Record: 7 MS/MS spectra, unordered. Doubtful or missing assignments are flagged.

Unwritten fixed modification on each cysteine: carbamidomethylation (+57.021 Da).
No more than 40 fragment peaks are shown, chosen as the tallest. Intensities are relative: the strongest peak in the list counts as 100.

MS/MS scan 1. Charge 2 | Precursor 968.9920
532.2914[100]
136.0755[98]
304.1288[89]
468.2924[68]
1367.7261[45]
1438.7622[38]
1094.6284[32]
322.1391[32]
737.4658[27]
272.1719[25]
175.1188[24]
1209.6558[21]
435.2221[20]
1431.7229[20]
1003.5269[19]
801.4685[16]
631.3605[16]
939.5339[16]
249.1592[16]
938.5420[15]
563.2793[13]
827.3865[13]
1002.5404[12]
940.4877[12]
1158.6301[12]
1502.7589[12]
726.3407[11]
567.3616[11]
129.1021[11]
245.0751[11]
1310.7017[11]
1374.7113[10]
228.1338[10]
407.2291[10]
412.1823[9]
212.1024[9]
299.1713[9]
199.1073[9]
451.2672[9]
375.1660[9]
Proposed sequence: GTYIAGTN[+0.9840]GVSNGLVPM[+15.9949]LR (90%)
Error: -1.5 ppm; Bonds covered: 12 of 18
Fragment ions:
y1 175.1188
y4 532.2914
y5 631.3605
y7 801.4685
y9 1002.5404
y11 1158.6301
y13 1374.7113
y14 1431.7229
y18²⁺ 940.4877
b3 322.1391
b4 435.2221
b6 563.2793
b16 1502.7589
y4-CH4SO 468.2924
y5-CH4SO 567.3616
y7-CH4SO 737.4658
y9-CH4SO 938.5420
y11-CH4SO 1094.6284
y12-CH4SO 1209.6558
y13-CH4SO 1310.7017
y14-CH4SO 1367.7261
y15-CH4SO 1438.7622
b3-H2O 304.1288
a4 407.2291
Imm-Y 136.0755

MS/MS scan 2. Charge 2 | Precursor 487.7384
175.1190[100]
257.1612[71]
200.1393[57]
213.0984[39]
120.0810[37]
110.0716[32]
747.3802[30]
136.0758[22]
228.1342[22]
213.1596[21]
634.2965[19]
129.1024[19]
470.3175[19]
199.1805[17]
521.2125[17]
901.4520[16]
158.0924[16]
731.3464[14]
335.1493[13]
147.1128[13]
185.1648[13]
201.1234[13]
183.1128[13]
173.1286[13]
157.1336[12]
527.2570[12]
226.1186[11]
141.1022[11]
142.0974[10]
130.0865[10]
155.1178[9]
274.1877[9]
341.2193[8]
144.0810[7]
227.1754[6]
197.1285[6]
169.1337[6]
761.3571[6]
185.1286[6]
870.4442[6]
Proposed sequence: GSVGFGSGLHG (80%)
Fragment ions:
y2 213.0984
y6 527.2570
y8 731.3464
b3-H2O 226.1186
Imm-H 110.0716
Imm-F 120.0810

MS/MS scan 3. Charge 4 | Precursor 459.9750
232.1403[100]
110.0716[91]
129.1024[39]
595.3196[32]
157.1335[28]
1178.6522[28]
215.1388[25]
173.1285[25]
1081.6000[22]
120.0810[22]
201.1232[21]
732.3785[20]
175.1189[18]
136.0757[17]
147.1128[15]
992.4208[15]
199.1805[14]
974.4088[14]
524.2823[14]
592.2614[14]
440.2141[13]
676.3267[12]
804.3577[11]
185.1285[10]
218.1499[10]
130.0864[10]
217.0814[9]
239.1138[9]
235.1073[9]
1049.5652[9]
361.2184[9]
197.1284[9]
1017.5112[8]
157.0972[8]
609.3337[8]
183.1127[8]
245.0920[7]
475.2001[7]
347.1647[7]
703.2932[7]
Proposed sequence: FN[-17.0265]HTHTVGDLHAYVSR (70%)
Fragment ions:
y1 175.1189
y3 361.2184
y4 524.2823
y5 595.3196
y6 732.3785
y9 1017.5112
b2 245.0920
b9 992.4208
b6-H2O 703.2932
b9-H2O 974.4088
Imm-H 110.0716
Imm-F 120.0810
Imm-Y 136.0757

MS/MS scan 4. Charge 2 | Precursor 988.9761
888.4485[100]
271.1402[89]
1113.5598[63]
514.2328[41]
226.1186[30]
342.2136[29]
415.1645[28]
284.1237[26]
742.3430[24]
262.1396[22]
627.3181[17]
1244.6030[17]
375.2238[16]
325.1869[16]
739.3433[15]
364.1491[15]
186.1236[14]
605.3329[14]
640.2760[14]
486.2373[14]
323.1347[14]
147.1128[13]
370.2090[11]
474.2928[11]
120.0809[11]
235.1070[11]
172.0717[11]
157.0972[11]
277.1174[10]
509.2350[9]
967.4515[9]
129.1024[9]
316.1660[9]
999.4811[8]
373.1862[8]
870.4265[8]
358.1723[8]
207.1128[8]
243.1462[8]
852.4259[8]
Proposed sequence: VGNVSFEMPQPGEMVIDK (99%)
Error: -0.3 ppm; Bonds covered: 11 of 17
Fragment ions:
y1 147.1128
y2 262.1396
y3 375.2238
y4 474.2928
y5 605.3329
y8 888.4485
y10 1113.5598
y11 1244.6030
b2 157.0972
b3 271.1402
b4 370.2090
y9-NH3 999.4811
a2 129.1024
a3 243.1462
a4 342.2136
int GN 172.0717
int SF-CO 207.1128
int PQ 226.1186
int SF 235.1070
int FE 277.1174
int PGE 284.1237
int GNVS 358.1723
int SFE 364.1491
int PGEM 415.1645
int PQPGE 509.2350
int PGEMV 514.2328
int PGEMVI 627.3181
int PQPGEM 640.2760
Imm-F 120.0809

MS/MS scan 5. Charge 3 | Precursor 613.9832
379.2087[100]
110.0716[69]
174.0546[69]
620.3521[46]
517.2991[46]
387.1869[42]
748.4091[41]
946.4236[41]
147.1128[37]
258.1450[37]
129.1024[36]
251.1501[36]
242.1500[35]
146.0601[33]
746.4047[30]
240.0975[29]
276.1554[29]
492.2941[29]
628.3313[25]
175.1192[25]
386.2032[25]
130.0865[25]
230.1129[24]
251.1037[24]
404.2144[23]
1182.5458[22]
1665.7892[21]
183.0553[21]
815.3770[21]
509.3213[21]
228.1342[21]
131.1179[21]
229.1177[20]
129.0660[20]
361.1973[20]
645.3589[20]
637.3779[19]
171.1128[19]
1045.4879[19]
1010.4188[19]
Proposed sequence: LQHLQQQW[+31.9898]TQLQEK (90%)
Error: +0.1 ppm; Bonds covered: 11 of 13
Fragment ions:
y1 147.1128
y2 276.1554
y3 404.2144
y4 517.2991
y5 645.3589
y6 746.4047
b2 242.1500
b3 379.2087
b4 492.2941
b5 620.3521
b6 748.4091
y1-H2O 129.1024
y1-NH3 130.0865
y2-H2O 258.1450
y3-H2O 386.2032
y3-NH3 387.1869
y5-NH3 628.3313
b3-H2O 361.1973
int TQ 230.1129
int HL 251.1501
Imm-H 110.0716

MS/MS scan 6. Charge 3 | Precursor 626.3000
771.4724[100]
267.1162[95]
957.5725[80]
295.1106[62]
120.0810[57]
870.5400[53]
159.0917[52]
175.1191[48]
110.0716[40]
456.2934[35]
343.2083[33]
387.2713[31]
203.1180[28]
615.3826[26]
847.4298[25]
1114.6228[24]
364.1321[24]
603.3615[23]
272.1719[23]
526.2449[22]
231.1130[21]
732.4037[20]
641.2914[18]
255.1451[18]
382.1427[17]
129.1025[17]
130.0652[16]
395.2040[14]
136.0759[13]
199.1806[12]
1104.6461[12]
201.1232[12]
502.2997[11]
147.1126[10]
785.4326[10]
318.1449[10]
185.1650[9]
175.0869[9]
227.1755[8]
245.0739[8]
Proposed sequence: VSHAMVMSWDEFLAPR via the M+1 peak (99%)
Bonds covered: 9 of 15
Fragment ions:
y1 175.1191
y2 272.1719
y3 343.2083
y4 456.2934
y5 603.3615
y6 732.4037
y7 847.4298
b4 395.2040
b5 526.2449
y2-NH3 255.1451
Imm-H 110.0716
Imm-F 120.0810
Imm-W 159.0917

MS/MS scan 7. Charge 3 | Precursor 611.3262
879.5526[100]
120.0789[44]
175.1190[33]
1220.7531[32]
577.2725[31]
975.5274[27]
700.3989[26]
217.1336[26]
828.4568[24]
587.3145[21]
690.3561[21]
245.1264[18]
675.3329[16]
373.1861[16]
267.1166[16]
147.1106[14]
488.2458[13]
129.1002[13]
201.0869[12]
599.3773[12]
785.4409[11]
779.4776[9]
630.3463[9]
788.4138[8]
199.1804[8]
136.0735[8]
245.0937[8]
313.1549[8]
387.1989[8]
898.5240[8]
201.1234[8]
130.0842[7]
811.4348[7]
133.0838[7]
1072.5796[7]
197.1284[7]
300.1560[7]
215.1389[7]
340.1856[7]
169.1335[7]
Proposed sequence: TRW[+3.9949]EIPM[+15.9949]LGEPELLK (35%)
Fragment ions:
y1 147.1106
y5 599.3773
y7 785.4409
y8 898.5240
b4 577.2725
b5 690.3561
y1-NH3 130.0842

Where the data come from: Species in the dataset: Spodoptera frugiperda and Trichoplusia ni. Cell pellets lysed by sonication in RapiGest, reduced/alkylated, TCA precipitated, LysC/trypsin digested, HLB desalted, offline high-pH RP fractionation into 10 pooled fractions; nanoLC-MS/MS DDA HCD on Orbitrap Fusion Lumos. Protein cleavage by trypsin. Fragment m/z values are singly charged equivalents where a charge could be assigned, and as recorded otherwise.